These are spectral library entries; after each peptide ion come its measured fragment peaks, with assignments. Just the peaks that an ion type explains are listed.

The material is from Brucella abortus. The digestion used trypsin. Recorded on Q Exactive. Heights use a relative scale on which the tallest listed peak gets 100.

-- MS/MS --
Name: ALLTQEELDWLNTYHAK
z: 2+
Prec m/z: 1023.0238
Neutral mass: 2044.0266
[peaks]
157.1338 <61> (a2)
185.1290 <87> (b2)
218.1499 <18> (y2)
230.1139 <21> (int. TQ)
298.2112 <37> (b3)
355.2087 <64> (y3)
359.1550 <20> (int. TQE)
381.2502 <15> (b4-H2O)
518.2703 <18> (y4)
619.3227 <16> (y5)
733.3635 <100> (y6)
785.4109 <16> (b7)
846.4490 <56> (y7)
1032.5314 <91> (y8)
1147.5525 <99> (y9)
1260.6228 <46> (y10)
1389.6760 <72> (y11)
1518.7056 <59> (y12)
1646.7777 <21> (y13)
Est. probability: 0.99

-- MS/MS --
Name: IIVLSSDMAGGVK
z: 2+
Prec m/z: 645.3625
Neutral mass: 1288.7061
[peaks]
147.1123 <5> (y1)
185.1651 <23> (int. IV-CO)
199.1811 <100> (a2)
213.1613 <8> (int. IV)
227.1757 <87> (b2)
326.2437 <21> (b3)
360.2245 <18> (y4)
431.2636 <7> (y5)
562.3021 <7> (y6)
764.3582 <21> (y8)
851.3947 <88> (y9)
964.4834 <72> (y10)
1063.5513 <92> (y11)
Est. probability: 0.99

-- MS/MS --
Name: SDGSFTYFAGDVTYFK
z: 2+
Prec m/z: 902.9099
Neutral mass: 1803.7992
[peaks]
120.0813 <44> (Imm-F)
129.1028 <11> (y1-H2O)
130.0871 <6> (y1-NH3)
136.0764 <20> (Imm-Y)
147.1133 <12> (y1)
175.0718 <4> (a2)
203.0666 <29> (b2)
231.1126 <7> (int. FT-H2O)
235.1091 <4> (int. SF)
237.1242 <7> (int. TY-CO)
242.0776 <6> (b3-H2O)
249.1241 <13> (int. FT)
260.0889 <21> (b3)
265.1187 <6> (int. TY)
294.1815 <30> (y2)
329.1102 <34> (b4-H2O)
347.1195 <17> (b4)
391.1597 <7> (int. FAGD)
393.1801 <5> (int. GSFT)
457.2451 <24> (y3)
476.1764 <12> (b5-H2O)
558.2928 <42> (y4)
577.2266 <14> (b6-H2O)
657.3641 <28> (y5)
740.2886 <6> (b7-H2O)
829.4066 <52> (y7)
900.4483 <62> (y8)
1047.5082 <100> (y9)
1210.5763 <64> (y10)
1311.6261 <56> (y11)
1458.6755 <14> (y12)
Est. probability: 0.99

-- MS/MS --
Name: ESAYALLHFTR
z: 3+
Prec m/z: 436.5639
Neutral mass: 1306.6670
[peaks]
120.0812 <4> (Imm-F)
136.0759 <100> (Imm-Y)
175.1189 <15> (y1)
185.1285 <14> (int. AL)
199.0725 <5> (b2-H2O)
207.1131 <26> (int. AY-CO)
235.1075 <28> (int. AY)
251.1501 <5> (int. LH)
276.1650 <5> (y2)
280.6504 <30> (y4 2+)
306.1457 <7> (int. AYA)
337.1944 <17> (y5 2+)
393.7359 <15> (y6 2+)
423.2363 <35> (y3)
429.2524 <28> (y7 2+)
510.7795 <10> (y8 2+)
560.3028 <76> (y4)
673.3782 <44> (y5)
786.4624 <21> (y6)
857.4969 <19> (y7)
Est. probability: 0.99